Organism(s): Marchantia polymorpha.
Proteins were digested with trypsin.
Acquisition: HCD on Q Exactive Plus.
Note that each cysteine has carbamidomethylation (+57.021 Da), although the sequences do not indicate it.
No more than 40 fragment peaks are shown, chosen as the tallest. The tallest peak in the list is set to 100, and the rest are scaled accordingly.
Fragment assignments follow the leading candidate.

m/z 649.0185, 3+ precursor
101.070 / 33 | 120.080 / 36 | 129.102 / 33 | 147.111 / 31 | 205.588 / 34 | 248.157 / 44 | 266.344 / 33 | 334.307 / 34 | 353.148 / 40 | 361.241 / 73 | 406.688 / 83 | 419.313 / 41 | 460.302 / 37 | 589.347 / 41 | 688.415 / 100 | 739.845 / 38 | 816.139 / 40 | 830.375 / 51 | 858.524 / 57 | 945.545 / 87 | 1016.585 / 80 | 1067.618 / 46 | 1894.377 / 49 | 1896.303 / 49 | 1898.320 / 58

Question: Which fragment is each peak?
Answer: y6 (688.415), y9 (945.545), y10 (1016.585), y3 (361.241), y8 (858.524), b8 (830.375), y2 (248.157), y5 (589.347), y4 (460.302), a1 (101.070), y1-H2O (129.102), y1 (147.111)

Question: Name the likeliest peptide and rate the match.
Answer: QMNVQATGVASGLVEVITK
Confidence: 0.99

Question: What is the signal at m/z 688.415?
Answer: That peak, m/z 688.415, is y6: the last 6 residues (VEVITK), charge 1+.

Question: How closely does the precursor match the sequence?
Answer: Theory gives m/z 649.0189; the error is then -0.7 ppm.

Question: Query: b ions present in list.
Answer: b8.

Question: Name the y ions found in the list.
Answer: y1, y2, y3, y4, y5, y6, y8, y9 and y10.